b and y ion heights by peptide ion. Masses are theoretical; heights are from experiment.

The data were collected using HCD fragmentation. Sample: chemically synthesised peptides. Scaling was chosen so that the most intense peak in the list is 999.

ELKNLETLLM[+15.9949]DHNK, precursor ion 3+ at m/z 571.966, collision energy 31
147.113 278 y1
243.134 125 b2
261.156 389 y2
330.642 55 y5++
387.184 389 y6++
398.215 278 y3
443.726 180 y7++
485.272 180 b4
494.250 194 y8++
513.242 305 y4
558.771 55 y9++
615.313 69 y10++
660.277 930 y5
672.335 264 y11++
727.398 194 b6
736.382 333 y12++
773.361 999 y6
828.446 222 b7
886.445 291 y7
941.530 153 b8
987.493 347 y8

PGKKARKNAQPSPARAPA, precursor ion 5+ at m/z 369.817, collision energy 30
155.081 43 b2
187.108 228 y2
258.145 43 y3
283.176 98 b3
291.672 174 y6++
317.866 76 b9+++
335.188 11 y7++
360.553 293 b10+++
392.904 239 b11+++
414.246 304 y4
421.914 326 b12+++
440.777 54 b8++
476.296 98 b9++
485.283 348 y5
529.978 22 b15+++
540.325 423 b10++
582.336 999 y6
583.339 304 y17+++
632.368 22 b12++
669.368 43 y7

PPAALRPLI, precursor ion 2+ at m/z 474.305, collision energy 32
132.102 40 y1
195.113 50 b2
266.150 30 b3
303.690 20 b6++
337.187 20 b4
342.239 60 y3
408.758 20 b8++
425.779 999 y8++
450.271 10 b5
498.340 70 y4
606.372 20 b6
611.424 130 y5
682.461 480 y6
753.498 699 y7
850.551 959 y8

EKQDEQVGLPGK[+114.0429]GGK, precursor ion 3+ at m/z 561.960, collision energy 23
147.113 30 y1
204.134 30 y2
261.156 30 y3
329.188 689 y6++
379.669 30 b6++
385.730 40 y7++
414.240 40 y8++
429.204 40 b7++
457.714 110 b8++
463.775 20 y9++
514.256 170 b9++
560.315 50 y5
562.783 290 b10++
657.368 999 y6
712.362 20 b12++
713.868 40 y13++
758.332 70 b6
769.384 20 b14++
770.452 30 y7
827.473 180 y8
857.400 30 b7
914.421 210 b8
1027.505 150 b9

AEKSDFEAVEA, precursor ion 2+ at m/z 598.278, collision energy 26
201.087 999 b2
219.098 260 y2
318.166 70 y3
329.182 20 b3
389.203 20 y4
404.180 80 b7++
439.698 320 b8++
489.232 100 b9++
518.246 20 y5
531.241 50 b5
553.754 50 b10++
678.309 170 b6
807.352 210 b7
878.389 859 b8
977.457 629 b9
995.468 30 y9
1106.500 20 b10

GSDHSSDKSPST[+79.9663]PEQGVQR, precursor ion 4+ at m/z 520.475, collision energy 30
145.061 20 b2
175.119 100 y1
201.627 10 y3++
294.167 50 y5++
303.178 260 y2
397.147 30 b4
402.246 110 y3
451.186 60 b9++
459.267 999 y4
484.179 20 b5
499.712 90 b10++
543.228 50 b11++
587.326 619 y5
607.271 20 y16+++
633.280 60 y11++
686.238 90 b7
716.369 70 y6
746.783 140 b14++
814.333 40 b8
839.323 40 b16++
901.365 50 b9

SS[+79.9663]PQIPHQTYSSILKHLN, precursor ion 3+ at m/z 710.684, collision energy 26
133.061 40 y1
246.145 50 y2
255.038 90 b2
383.204 70 y3
456.269 40 y8++
480.149 100 b4
511.299 60 y4
537.801 30 y9++
593.233 80 b5
624.383 100 y5
652.354 100 y11++
720.883 60 y12++
737.467 50 y6
769.410 999 y13++
824.499 60 y7
825.952 180 y14++
889.981 70 y15++
911.531 120 y8
938.507 160 y16++
1074.594 60 y9
1175.642 40 y10

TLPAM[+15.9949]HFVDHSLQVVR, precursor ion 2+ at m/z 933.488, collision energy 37
175.119 290 y1
215.139 90 b2
274.187 80 y2
501.314 90 y4
614.398 90 y5
668.860 220 y11++
701.430 170 y6
826.422 90 y14++
838.489 999 y7
953.516 430 y8
1052.585 559 y9
1199.653 549 y10
1336.712 270 y11

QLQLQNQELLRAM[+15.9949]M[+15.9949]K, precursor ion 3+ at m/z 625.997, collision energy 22
242.150 171 b2
370.208 73 b3
447.749 24 y7++
483.293 24 b4
512.270 73 y8++
576.299 97 y9++
633.321 779 y10++
697.350 975 y11++
753.892 999 y12++
817.921 950 y13++
874.463 97 y14++

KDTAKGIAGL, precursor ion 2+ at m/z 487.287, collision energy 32
132.102 622 y1
189.123 999 y2
244.129 311 b2
260.160 466 y3
393.229 200 b8++
416.214 289 b4
544.309 222 b5
558.361 355 y6
601.330 266 b6
714.414 466 b7
730.446 599 y8
785.452 400 b8
842.473 222 b9
845.473 932 y9

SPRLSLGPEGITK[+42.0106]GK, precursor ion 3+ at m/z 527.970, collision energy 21
204.134 50 y2
294.689 30 y5++
323.200 30 y6++
327.700 10 b6++
341.193 10 b3
356.211 90 b7++
374.240 80 y3
404.737 140 b8++
436.248 999 y8++
454.277 10 b4
464.759 460 y9++
469.259 629 b9++
475.287 460 y4
497.769 330 b10++
521.301 50 y10++
541.309 70 b5
554.311 190 b11++
588.372 170 y5
604.835 90 b12++
645.393 659 y6
654.393 400 b6
689.888 30 b13++
699.409 10 y13++
711.415 769 b7
718.399 30 b14++
774.436 170 y7
871.488 100 y8
928.510 40 y9
937.510 50 b9
994.532 120 b10

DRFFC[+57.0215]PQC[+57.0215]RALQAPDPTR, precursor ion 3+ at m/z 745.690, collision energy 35
175.119 220 y1
272.135 40 b2
373.219 999 y3
566.272 20 b4
585.299 30 y5
634.277 30 b9++
656.336 30 y6
726.303 60 b5
755.383 40 y13++
784.395 20 y7
790.366 30 b12++
825.885 20 b13++
835.398 20 y14++
874.411 100 b14++
897.479 20 y8
908.933 20 y15++
931.925 370 b15++
951.414 10 b7
968.516 20 y9
982.467 20 y16++